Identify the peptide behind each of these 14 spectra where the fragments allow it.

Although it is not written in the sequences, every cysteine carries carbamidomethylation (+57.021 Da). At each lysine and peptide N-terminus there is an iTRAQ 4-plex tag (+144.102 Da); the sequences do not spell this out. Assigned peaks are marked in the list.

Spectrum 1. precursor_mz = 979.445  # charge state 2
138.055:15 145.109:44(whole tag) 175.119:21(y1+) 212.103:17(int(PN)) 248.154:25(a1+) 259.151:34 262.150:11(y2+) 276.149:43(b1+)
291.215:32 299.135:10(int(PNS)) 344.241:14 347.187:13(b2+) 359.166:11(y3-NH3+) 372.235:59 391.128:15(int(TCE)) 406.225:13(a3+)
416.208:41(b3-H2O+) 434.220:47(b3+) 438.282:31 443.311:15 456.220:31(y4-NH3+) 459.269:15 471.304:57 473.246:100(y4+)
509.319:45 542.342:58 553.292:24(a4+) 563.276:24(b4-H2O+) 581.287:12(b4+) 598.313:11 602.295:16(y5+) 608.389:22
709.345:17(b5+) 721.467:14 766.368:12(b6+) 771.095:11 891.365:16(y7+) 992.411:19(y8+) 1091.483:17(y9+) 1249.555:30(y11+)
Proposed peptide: MASFQGTVTCEEPNSR
Conf.: 0.99
Theoretical neutral mass: 1956.8791 Da
Backbone bonds with an ion: 13 of 15
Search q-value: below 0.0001
Precursor neutral mass: 1956.875 Da

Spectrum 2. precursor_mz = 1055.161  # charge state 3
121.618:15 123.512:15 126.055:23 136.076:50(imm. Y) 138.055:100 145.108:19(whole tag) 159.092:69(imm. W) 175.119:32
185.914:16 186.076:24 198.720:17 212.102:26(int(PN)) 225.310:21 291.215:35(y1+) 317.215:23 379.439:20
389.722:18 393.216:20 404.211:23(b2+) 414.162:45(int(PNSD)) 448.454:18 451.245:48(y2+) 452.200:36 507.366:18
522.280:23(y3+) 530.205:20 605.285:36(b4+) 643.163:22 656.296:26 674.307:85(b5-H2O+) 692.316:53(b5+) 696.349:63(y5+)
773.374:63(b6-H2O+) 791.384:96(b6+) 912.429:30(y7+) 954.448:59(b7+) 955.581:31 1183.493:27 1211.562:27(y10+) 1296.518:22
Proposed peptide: VCNSSVYLWPNSDANTGELTDSSACK
Conf.: 0.90
Theoretical neutral mass: 3162.4478 Da
Backbone bonds with an ion: 11 of 25
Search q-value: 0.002
Precursor neutral mass: 3162.461 Da

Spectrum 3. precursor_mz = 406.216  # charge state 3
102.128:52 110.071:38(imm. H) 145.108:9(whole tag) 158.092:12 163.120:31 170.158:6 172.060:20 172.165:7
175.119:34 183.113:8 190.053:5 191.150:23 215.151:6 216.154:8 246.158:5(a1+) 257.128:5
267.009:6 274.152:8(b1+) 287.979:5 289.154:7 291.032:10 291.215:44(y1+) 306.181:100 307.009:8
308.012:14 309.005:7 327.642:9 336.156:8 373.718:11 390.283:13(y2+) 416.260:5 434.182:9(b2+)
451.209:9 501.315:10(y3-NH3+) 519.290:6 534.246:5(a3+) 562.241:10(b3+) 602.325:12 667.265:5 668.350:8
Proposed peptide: ECQHQVK
Conf.: 0.95
Theoretical neutral mass: 1215.6274 Da
Backbone bonds with an ion: 5 of 6
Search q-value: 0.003
Precursor neutral mass: 1215.626 Da

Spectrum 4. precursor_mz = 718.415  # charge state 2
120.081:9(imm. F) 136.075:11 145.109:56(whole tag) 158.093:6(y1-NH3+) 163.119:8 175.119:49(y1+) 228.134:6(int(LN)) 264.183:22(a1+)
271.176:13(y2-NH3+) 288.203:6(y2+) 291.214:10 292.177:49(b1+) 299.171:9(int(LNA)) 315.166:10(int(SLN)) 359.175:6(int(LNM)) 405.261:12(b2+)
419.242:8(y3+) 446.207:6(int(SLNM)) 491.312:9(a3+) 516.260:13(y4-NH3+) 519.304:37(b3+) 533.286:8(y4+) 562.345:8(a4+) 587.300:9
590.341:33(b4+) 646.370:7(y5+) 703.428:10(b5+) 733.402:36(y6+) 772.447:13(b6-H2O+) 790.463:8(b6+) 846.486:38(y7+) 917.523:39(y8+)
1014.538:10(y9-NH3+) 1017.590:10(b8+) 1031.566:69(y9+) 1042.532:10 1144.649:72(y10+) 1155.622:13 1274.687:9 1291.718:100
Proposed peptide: FLNALSLNMIR
Conf.: 0.99
Theoretical neutral mass: 1434.8139 Da
Backbone bonds with an ion: 10 of 10
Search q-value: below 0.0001
Precursor neutral mass: 1434.815 Da

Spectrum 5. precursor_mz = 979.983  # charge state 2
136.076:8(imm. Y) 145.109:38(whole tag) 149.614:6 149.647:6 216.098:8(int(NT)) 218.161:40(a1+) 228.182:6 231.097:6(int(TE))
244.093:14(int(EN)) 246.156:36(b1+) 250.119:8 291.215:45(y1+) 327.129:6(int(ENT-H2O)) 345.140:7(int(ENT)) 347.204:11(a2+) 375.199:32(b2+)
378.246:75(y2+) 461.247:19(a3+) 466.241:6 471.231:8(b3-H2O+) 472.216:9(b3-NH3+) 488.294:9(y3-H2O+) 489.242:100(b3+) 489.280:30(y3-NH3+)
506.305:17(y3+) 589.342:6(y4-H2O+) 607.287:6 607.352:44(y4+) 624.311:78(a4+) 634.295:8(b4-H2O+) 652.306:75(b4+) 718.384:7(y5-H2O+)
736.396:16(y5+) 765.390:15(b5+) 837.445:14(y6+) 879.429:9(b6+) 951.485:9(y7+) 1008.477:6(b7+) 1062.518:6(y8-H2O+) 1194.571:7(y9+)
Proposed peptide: TENYINENTETQSK
Conf.: 0.99
Theoretical neutral mass: 1957.9472 Da
Backbone bonds with an ion: 13 of 13
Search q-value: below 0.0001
Precursor neutral mass: 1957.951 Da

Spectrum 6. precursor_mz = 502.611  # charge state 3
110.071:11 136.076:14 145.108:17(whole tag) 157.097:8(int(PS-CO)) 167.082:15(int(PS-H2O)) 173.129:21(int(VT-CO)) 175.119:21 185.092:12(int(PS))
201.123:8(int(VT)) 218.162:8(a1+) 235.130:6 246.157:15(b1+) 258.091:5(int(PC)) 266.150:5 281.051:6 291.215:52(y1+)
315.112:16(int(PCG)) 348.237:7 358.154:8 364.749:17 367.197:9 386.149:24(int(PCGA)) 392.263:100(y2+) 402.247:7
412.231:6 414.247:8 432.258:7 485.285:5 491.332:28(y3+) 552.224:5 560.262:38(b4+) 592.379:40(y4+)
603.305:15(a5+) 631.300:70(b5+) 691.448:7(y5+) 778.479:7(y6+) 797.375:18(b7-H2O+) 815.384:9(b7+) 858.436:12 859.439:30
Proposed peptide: TPCGAPSVTVTK
Conf.: 0.99
Theoretical neutral mass: 1504.8163 Da
Backbone bonds with an ion: 9 of 11
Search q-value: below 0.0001
Precursor neutral mass: 1504.811 Da

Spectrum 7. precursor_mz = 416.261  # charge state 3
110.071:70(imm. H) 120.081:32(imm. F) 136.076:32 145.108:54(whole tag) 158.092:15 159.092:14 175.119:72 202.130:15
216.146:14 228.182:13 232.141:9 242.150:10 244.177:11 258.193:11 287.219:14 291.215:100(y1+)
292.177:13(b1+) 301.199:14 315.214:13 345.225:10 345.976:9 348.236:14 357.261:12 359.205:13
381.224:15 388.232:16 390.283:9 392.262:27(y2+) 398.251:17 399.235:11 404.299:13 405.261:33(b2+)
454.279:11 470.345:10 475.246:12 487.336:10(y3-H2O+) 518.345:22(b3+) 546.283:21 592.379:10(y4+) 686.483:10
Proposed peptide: FLLHSLTK
Conf.: 0.99
Theoretical neutral mass: 1245.7689 Da
Backbone bonds with an ion: 6 of 7
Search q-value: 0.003
Precursor neutral mass: 1245.761 Da

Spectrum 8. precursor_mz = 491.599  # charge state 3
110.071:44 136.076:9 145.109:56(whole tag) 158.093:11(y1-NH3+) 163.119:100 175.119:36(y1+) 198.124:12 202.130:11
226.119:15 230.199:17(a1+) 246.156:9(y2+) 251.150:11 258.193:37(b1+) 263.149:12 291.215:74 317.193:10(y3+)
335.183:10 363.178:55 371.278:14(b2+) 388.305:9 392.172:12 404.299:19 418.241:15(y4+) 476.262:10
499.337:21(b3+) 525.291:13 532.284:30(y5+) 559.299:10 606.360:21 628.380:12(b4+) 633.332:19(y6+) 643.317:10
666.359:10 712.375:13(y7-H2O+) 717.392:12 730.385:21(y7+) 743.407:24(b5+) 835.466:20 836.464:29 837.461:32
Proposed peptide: ILQEDPTNTAAR
Conf.: 0.99
Theoretical neutral mass: 1471.7753 Da
Backbone bonds with an ion: 11 of 11
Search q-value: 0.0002
Precursor neutral mass: 1471.775 Da

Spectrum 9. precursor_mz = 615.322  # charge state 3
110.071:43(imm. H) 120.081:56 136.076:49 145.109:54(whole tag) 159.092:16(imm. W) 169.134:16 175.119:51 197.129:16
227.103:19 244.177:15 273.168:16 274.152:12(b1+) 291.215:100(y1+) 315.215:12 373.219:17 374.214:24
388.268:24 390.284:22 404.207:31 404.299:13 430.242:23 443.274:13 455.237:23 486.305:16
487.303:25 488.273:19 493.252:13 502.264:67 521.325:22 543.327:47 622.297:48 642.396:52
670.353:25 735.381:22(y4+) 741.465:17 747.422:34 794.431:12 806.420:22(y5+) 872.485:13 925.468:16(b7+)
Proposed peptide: ELAHMQALAEEWK
Conf.: 0.75
Precursor neutral mass: 1842.944 Da

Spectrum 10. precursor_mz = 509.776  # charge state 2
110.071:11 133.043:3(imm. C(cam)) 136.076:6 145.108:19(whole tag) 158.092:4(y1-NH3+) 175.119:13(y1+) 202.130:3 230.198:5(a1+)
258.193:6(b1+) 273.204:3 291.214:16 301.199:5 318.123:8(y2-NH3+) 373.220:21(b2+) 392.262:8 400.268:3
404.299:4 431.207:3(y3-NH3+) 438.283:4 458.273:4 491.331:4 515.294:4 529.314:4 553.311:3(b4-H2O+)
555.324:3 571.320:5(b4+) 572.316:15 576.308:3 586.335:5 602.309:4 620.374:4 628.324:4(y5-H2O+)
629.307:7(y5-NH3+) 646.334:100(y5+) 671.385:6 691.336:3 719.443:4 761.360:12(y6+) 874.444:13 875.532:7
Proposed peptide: IDPTLCR
Conf.: 0.98
Theoretical neutral mass: 1017.5399 Da
Backbone bonds with an ion: 4 of 6
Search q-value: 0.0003
Precursor neutral mass: 1017.537 Da

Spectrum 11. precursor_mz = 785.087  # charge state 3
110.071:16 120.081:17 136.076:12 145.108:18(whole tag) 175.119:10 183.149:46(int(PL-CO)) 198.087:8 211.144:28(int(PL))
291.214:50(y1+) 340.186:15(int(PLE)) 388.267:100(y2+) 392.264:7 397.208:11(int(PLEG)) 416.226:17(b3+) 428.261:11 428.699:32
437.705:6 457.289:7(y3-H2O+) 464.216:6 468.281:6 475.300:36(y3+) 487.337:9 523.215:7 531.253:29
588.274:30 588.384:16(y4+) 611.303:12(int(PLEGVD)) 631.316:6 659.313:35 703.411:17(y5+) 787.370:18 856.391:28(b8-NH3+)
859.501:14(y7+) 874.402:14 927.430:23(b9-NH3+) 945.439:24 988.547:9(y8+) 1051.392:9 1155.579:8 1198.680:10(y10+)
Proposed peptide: AAENGAQSAPLPLEGVDISPK via the M+1 peak
Conf.: 0.90
Theoretical neutral mass: 2351.2576 Da
Backbone bonds with an ion: 9 of 20
Precursor neutral mass: 2352.239 Da (M+1 peak)

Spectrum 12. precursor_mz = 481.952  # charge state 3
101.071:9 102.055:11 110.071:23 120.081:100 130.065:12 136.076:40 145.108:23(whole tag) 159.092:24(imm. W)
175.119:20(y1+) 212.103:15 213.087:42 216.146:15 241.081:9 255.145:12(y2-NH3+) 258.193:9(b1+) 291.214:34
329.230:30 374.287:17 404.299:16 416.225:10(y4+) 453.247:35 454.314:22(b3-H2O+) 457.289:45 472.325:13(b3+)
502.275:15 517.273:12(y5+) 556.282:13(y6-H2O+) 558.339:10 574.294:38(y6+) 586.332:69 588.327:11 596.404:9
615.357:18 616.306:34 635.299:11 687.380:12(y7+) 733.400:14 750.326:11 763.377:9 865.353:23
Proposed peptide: LLTWVIGTGSPR
Conf.: 0.99
Theoretical neutral mass: 1442.8367 Da
Backbone bonds with an ion: 7 of 11
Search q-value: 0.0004
Precursor neutral mass: 1442.834 Da

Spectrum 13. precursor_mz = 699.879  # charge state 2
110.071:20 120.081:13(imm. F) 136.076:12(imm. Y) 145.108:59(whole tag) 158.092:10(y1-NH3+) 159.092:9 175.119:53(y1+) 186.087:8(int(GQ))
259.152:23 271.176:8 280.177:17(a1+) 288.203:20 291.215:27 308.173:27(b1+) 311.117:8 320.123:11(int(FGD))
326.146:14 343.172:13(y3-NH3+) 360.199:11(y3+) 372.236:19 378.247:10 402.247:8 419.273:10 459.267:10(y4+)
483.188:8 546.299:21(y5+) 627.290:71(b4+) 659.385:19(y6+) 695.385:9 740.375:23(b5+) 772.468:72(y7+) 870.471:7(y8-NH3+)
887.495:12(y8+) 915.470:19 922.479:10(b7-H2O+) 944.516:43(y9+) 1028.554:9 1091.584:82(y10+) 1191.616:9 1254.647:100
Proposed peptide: YFGDIISVGQR
Conf.: 0.99
Theoretical neutral mass: 1397.7425 Da
Backbone bonds with an ion: 9 of 10
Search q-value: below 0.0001
Precursor neutral mass: 1397.743 Da

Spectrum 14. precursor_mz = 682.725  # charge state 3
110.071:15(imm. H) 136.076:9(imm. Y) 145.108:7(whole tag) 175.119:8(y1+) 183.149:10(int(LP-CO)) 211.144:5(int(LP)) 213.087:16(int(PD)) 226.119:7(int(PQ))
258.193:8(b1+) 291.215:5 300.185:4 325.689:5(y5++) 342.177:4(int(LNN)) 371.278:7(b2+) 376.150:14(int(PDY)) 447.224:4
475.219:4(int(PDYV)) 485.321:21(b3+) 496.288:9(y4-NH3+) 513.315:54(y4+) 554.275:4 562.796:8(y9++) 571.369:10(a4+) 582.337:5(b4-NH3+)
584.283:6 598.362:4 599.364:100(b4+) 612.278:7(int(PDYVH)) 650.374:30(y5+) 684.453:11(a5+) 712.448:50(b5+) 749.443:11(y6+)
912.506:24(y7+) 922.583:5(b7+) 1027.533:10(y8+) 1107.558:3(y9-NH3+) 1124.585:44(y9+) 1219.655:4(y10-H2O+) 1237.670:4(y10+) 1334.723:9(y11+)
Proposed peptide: LLNNLPLPDYVHPQLR
Conf.: 0.99
Theoretical neutral mass: 2045.1544 Da
Backbone bonds with an ion: 13 of 15
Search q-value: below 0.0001
Precursor neutral mass: 2045.153 Da

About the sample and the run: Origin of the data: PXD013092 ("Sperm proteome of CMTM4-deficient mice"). Source species: Mus musculus. Recorded for this sample: material: sperm; itraq mix: Cmtm4 knockout and wild type. The digesting enzyme was trypsin. MS/MS acquired on Q Exactive.